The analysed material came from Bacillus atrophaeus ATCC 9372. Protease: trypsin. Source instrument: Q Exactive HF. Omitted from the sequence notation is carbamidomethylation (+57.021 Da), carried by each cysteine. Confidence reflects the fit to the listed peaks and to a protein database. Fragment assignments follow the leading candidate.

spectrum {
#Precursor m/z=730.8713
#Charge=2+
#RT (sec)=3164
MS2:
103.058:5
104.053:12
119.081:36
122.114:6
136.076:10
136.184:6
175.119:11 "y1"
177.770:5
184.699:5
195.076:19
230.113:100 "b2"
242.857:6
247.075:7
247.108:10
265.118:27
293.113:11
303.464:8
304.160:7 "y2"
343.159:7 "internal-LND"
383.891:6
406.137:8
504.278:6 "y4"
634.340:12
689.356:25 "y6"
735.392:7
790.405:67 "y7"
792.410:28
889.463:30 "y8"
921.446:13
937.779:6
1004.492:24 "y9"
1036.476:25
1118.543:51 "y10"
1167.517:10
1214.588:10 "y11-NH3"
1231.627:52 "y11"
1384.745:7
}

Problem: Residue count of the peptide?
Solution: Number of residues: 13.

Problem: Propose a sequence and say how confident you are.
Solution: TQLNDVTGQTVER (0.99)
Another precursor seems to contribute: EYMDEGTSGTLEK, 2+, precursor 730.32. Ions: 293.113 is b2; 634.340 is y6; 735.392 is y7; 792.410 is y8; 921.446 is y9; 1036.476 is y10; 1167.517 is y11